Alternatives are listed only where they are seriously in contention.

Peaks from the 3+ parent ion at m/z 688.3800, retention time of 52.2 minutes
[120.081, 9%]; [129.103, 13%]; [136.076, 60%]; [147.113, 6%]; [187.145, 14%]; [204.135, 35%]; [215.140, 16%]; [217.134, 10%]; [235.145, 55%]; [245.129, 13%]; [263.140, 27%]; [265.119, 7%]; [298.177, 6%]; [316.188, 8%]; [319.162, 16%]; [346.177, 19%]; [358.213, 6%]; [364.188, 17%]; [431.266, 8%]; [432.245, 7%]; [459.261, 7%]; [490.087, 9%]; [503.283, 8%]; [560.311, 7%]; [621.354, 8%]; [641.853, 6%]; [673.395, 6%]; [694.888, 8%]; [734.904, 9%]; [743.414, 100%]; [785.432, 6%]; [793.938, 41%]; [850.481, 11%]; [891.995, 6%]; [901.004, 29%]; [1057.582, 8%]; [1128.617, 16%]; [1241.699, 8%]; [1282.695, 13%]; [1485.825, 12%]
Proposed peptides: {"VYTLTPFLANNREKRGLA": "probable"}
PTMs: none | Chemical formula: C93H151N27O26 | Calculated monoisotopic mass: 2062.1324 Da | Error: -6.9 ppm | Organism: Homo sapiens | Precursor neutral mass: 2062.118 Da | Residues whose order the peaks leave open: V1-Y2, N10-R12, E13-A18
Fragment annotation: {"y13^2": 743.414, "Imm-Y": 136.076, "a2": 235.145, "y14^2": 793.938, "y16^2": 901.004, "b2": 263.140, "b3-18": 346.177, "b3": 364.188, "internal TL": 215.140, "y10": 1128.617, "internal TL-28": 187.145, "b2-18": 245.129, "y13": 1485.825, "y15^2": 850.481, "Imm-F": 120.081, "y13-17^2": 734.904, "y12^2": 694.888, "y11": 1241.699, "y9": 1057.582, "y11^2": 621.354, "b4-18": 459.261, "b5-18": 560.311, "internal YT": 265.119, "y16-18^2": 891.995, "y14-17^2": 785.432, "y6": 673.395, "internal PFL": 358.213}

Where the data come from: Source organism: Homo sapiens. Fragmentation: HCD.